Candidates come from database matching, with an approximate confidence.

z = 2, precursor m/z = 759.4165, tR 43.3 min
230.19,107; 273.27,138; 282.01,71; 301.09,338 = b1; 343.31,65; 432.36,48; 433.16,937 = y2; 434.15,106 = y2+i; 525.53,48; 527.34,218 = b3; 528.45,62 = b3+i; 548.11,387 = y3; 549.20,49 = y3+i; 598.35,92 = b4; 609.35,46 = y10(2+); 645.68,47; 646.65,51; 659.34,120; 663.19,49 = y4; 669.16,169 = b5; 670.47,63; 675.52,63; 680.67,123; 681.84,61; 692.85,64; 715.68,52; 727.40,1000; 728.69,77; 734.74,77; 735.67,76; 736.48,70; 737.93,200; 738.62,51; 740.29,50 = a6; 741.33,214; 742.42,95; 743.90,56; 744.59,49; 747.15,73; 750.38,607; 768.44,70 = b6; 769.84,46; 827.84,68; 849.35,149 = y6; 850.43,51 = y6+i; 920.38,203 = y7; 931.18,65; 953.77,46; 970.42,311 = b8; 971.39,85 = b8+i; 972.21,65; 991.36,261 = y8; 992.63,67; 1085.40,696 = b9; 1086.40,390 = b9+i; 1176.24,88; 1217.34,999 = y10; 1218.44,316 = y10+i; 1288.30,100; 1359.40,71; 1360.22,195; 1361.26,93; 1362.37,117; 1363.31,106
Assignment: [TMT6plex]-APEAAVSDDGK[TMT6plex]
Probability correct: 99%
Modifications: a TMT 6/10/11-plex tag on the N-terminus and a TMT 6/10/11-plex tag on K11 | Theoretical neutral mass: 1516.8139 Da | Share of listed intensity explained: 55% | Backbone bonds with an ion: 8 of 10 | Protein: Neuron navigator 1 (Nav1, Q8CH77) | Residues: 191-201 | Taxon: Mus musculus | Neutral mass: 1516.818 Da | Stretches of unproven order: P2-E3, G10-K11

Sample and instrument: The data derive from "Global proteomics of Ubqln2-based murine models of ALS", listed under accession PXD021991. Species listed for the study: Homo sapiens and Mus musculus. Recorded for this sample: material: hippocampus; tmt channels: Ubqln2 knockout and wild type littermates mixed; method: TMT10-plex SPS-MS3, Orbitrap Fusion; fraction: 7. The protease used was trypsin. The experiment used CID for fragmentation. Fragments were measured at unit resolution, so match them within 0.5 m/z.